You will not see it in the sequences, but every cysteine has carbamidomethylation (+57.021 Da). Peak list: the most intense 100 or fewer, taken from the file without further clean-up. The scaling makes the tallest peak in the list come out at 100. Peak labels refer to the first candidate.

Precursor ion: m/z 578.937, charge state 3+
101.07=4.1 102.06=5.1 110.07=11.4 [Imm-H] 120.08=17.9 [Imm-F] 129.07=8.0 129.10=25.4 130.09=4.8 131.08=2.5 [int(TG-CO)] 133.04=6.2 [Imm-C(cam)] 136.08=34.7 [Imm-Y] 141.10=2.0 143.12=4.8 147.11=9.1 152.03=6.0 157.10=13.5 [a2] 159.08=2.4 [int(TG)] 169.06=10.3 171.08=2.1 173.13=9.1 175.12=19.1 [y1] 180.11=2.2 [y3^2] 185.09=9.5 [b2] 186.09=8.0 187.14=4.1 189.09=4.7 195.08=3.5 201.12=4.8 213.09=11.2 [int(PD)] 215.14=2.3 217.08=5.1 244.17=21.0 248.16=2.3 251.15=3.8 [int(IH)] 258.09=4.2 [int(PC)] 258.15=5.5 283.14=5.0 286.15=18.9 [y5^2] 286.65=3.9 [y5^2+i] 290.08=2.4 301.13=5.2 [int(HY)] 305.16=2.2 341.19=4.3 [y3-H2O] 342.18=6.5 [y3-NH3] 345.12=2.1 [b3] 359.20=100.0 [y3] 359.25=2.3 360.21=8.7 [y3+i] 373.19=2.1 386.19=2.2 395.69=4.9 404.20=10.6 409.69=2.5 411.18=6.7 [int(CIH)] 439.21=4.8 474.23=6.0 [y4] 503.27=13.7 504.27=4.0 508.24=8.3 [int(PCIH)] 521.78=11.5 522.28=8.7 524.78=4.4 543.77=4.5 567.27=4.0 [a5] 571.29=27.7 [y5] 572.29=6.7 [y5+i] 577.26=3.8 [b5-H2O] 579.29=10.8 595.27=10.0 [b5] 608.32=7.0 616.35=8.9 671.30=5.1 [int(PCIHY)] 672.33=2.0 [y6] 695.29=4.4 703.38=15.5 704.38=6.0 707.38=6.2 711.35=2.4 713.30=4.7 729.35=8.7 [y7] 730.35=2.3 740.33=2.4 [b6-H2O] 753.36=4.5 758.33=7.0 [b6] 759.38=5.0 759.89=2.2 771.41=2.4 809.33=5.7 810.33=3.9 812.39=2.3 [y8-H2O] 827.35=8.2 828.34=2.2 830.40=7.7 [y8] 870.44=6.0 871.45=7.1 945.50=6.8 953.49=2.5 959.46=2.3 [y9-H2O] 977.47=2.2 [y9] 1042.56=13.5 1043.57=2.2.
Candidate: SPCIHYFTGTPDPSR [99%]
Modifications: only the fixed ones
Share of listed intensity explained: 51%
Bond coverage: 11 of 14
From protein: Secernin-1 (SCRN1, Q12765)
Residues: 288-302
Organism: Homo sapiens
Order not shown by the fragments: S1-P2, I4-H5, P13-S14

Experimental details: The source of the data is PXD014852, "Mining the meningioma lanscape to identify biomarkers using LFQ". The sample analysed here came from Homo sapiens. Label-free global proteomics of surgically resected meningioma tissue and non-tumor controls (dura and arachnoid mater) from individual patients, analysed by WHO grade and radiological parameters to find prognostic markers. This deposit contains a single run from a meningioma tissue sample. Sample conditions: material: brain tumor tissue; clinical group: meningioma. Proteins were digested with trypsin. Spectra from Q Exactive, fragmentation method HCD.